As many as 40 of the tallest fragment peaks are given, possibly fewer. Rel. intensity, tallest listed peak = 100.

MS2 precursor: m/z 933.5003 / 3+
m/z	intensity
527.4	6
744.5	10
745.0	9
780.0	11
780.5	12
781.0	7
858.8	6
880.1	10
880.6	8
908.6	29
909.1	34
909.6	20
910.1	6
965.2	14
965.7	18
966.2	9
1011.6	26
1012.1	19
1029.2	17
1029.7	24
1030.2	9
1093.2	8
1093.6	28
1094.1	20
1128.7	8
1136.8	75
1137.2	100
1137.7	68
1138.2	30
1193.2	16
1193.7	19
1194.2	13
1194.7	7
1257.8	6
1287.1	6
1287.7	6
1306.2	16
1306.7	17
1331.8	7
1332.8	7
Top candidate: VGEQISQQIGSIARPAQVYVIDAMPK [90%]
Chemical formula: C123H204N34O38S | Precursor mass error: -0.2 ppm | Intensity explained: 28% | Order not fixed by the main ion series: V1-Q4, S11-I12, P15-K26
Fragment assignments: 1331.8 [y12], 744.5 [y13^2], 780.0 [y14^2], 880.1 [y16^2], 908.6 [y17^2], 965.2 [y18^2], 1029.2 [y19^2], 1093.2 [y20^2], 1136.8 [y21^2], 1193.2 [y22^2], 527.4 [b5], 1332.8 [y12+i]

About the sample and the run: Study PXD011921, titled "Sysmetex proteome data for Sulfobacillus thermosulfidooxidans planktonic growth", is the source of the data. Sample organism: Sulfobacillus thermosulfidooxidans. Sample details: strain: DSM 9293; genome: GCF_900176145.1; material: planktonic cells. The digesting enzyme was trypsin. The instrument used was LTQ Orbitrap Elite. Fragments were measured at unit resolution, so match them within 0.5 m/z.